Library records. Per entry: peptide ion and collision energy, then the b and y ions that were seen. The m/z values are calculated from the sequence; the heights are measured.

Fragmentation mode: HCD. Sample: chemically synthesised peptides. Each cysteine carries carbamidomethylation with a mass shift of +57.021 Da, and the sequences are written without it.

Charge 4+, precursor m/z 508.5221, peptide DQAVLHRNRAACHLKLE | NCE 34
BEGIN PEAKS
596.67 / 1000 [y15³⁺]
148.06 / 670 [y1]
244.09 / 496 [b2]
261.14 / 453 [y2]
572.99 / 321 [y14³⁺]
539.96 / 183 [y13³⁺]
389.24 / 162 [y3]
315.13 / 107 [b3]
471.25 / 69 [y8²⁺]
639.35 / 61 [y16³⁺]
502.32 / 48 [y4]
628.68 / 45 [b16³⁺]
820.44 / 30 [b7]
320.19 / 26 [y5²⁺]
821.92 / 24 [b14²⁺]
456.58 / 24 [y11³⁺]
696.85 / 18 [b12²⁺]
467.75 / 17 [b8²⁺]
616.83 / 14 [b11²⁺]
606.32 / 12 [y10²⁺]
809.44 / 11 [y13²⁺]
410.72 / 11 [b7²⁺]
411.56 / 10 [b11³⁺]
545.80 / 8 [b9²⁺]
414.20 / 7 [b4]
435.73 / 5 [y7²⁺]
400.21 / 5 [y6²⁺]
END PEAKS

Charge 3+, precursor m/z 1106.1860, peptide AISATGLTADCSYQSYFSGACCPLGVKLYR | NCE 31
BEGIN PEAKS
945.59 / 1000 [y8]
272.16 / 888 [b3]
579.36 / 836 [y4]
185.13 / 797 [b2]
735.45 / 749 [y6]
1480.74 / 645 [y13]
175.12 / 624 [y1]
451.27 / 571 [y3]
1393.71 / 534 [y12]
1265.65 / 487 [y10]
338.18 / 450 [y2]
1105.62 / 390 [y9]
1627.81 / 374 [y14]
501.27 / 337 [b6]
343.20 / 324 [b4]
1352.10 / 265 [y23²⁺]
1208.55 / 245 [y20²⁺]
444.25 / 245 [b5]
1877.90 / 218 [y16]
1336.69 / 217 [y11]
740.87 / 209 [y13²⁺]
678.43 / 184 [y5]
1437.16 / 181 [y25²⁺]
939.46 / 178 [y16²⁺]
1790.87 / 176 [y15]
1266.06 / 158 [y21²⁺]
1003.48 / 146 [y17²⁺]
473.30 / 143 [y8²⁺]
1301.58 / 140 [y22²⁺]
614.35 / 126 [b7]
814.41 / 125 [y14²⁺]
1085.02 / 120 [y18²⁺]
1128.53 / 106 [y19²⁺]
633.33 / 89 [y10²⁺]
848.54 / 88 [y7]
895.94 / 87 [y15²⁺]
715.40 / 71 [b8]
1566.71 / 58 [y28²⁺]
553.31 / 52 [y9²⁺]
424.77 / 40 [y7²⁺]
END PEAKS

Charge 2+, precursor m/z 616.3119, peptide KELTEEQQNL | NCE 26
BEGIN PEAKS
986.48 / 1000 [b8]
858.42 / 738 [b7]
246.14 / 577 [y2]
730.36 / 461 [b6]
371.23 / 448 [b3]
550.76 / 422 [b9²⁺]
601.32 / 405 [b5]
472.28 / 299 [b4]
1100.52 / 262 [b9]
493.74 / 250 [b8²⁺]
374.20 / 208 [y3]
429.71 / 157 [b7²⁺]
132.10 / 155 [y1]
502.26 / 96 [y4]
861.39 / 92 [y7]
258.14 / 69 [b2]
760.35 / 57 [y6]
631.30 / 56 [y5]
365.68 / 34 [b6²⁺]
974.48 / 26 [y8]
END PEAKS

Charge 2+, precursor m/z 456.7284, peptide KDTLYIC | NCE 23
BEGIN PEAKS
179.05 / 1000 [y1]
734.41 / 394 [b6]
621.32 / 269 [b5]
292.13 / 244 [y2]
458.26 / 85 [b4]
244.13 / 62 [b2]
455.20 / 49 [y3]
345.18 / 22 [b3]
669.33 / 7 [y5]
568.28 / 5 [y4]
311.17 / 4 [b5²⁺]
END PEAKS

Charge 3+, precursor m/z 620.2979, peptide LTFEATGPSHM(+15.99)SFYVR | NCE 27
BEGIN PEAKS
822.88 / 1000 [y14²⁺]
684.82 / 805 [y12²⁺]
749.34 / 528 [y13²⁺]
649.30 / 527 [y11²⁺]
215.14 / 478 [b2]
598.78 / 414 [y10²⁺]
873.40 / 297 [y15²⁺]
570.27 / 161 [y9²⁺]
175.12 / 66 [y1]
671.35 / 55 [y5]
478.23 / 53 [y7²⁺]
818.39 / 51 [y6]
491.25 / 49 [b4]
1139.53 / 36 [y9]
437.25 / 32 [y3]
1196.55 / 31 [y10]
955.45 / 24 [y7]
274.19 / 22 [y2]
562.29 / 19 [b5]
584.32 / 18 [y4]
521.74 / 18 [y8²⁺]
362.21 / 16 [b3]
663.33 / 12 [b6]
1042.48 / 11 [y8]
1297.60 / 11 [y11]
1368.64 / 8 [y12]
336.18 / 2 [y5²⁺]
END PEAKS

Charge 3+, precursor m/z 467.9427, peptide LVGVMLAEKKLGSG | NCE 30
BEGIN PEAKS
595.33 / 1000 [y12²⁺]
517.29 / 328 [y10²⁺]
644.87 / 318 [y13²⁺]
789.45 / 300 [y8]
213.16 / 242 [b2]
451.77 / 162 [y9²⁺]
718.41 / 162 [y7]
902.53 / 154 [y9]
589.37 / 143 [y6]
461.27 / 97 [y5]
566.82 / 72 [y11²⁺]
395.23 / 66 [y8²⁺]
1033.57 / 55 [y10]
163.07 / 38 [y2]
270.18 / 25 [b3]
220.09 / 25 [y3]
369.25 / 23 [b4]
END PEAKS